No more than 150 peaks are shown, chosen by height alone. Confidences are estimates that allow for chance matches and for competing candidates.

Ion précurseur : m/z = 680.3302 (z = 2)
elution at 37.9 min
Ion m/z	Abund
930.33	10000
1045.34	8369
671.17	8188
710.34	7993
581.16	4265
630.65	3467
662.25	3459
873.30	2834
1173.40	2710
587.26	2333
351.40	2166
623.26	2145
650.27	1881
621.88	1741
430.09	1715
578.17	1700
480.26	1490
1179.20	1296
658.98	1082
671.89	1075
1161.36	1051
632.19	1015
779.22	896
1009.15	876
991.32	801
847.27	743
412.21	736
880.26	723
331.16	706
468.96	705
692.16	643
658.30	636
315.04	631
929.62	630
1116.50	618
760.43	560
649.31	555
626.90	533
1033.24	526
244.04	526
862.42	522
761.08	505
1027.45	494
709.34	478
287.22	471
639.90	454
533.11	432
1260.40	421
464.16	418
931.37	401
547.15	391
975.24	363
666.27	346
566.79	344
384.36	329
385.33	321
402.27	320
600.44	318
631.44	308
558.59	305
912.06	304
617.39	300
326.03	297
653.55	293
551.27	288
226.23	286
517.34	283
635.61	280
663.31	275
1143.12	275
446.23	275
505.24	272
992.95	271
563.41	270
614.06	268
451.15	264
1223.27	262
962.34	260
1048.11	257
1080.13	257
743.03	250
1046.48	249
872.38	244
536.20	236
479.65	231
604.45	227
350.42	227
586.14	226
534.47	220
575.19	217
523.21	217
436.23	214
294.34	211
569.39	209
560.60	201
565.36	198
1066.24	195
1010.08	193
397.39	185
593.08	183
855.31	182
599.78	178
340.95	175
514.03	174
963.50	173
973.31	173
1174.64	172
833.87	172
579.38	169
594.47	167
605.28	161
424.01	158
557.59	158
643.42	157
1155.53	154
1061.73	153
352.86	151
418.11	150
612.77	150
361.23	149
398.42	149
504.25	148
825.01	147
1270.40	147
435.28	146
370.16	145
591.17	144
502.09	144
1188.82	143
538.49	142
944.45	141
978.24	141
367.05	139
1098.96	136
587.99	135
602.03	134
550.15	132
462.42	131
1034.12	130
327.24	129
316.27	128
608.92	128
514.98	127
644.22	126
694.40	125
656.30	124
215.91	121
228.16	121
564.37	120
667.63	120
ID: VSGADGYETEGIR(+6)
How sure: very strong, 99%
Modifications: a heavy SILAC label on R13
Chemical formula: C50[13C]6H88N16O23
Calculated monoisotopic mass: 1358.6410 Da
Matched intensity: 62%
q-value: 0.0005
Order taken from the database: G11-R13
Assigned peaks:
y4 480.26
y5 581.16
y6 710.34
y7 873.30
y8 930.33
y9 1045.34
y11 1173.40
y11++ 587.26
y12 1260.40
y12++ 630.65
b3 244.04
b4 315.04
b5 430.09
b7 650.27
b8 779.22
b9 880.26
b10 1009.15
y6-H2O 692.16
y9-H2O 1027.45
y11-H2O++ 578.17
y12-H2O++ 621.88
b7-H2O 632.19
b10-H2O 991.32
b12-H2O 1161.36
p-H2O++ 671.17
y8 isotope 931.37
b10 isotope 1010.08
y9 isotope 1046.48

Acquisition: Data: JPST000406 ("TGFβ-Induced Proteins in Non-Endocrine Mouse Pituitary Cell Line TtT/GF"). Taxonomy: Mus musculus. The sample: strain: TtT/GF; material: cultured cells; silac mix: vehicle (light) and SB431542 TGFβ receptor I inhibitor (heavy); fraction: fraction 2. Peptides were generated by digestion with trypsin. Acquisition was done on LTQ Orbitrap. Low-resolution MS/MS; allow 0.5 m/z on fragment masses.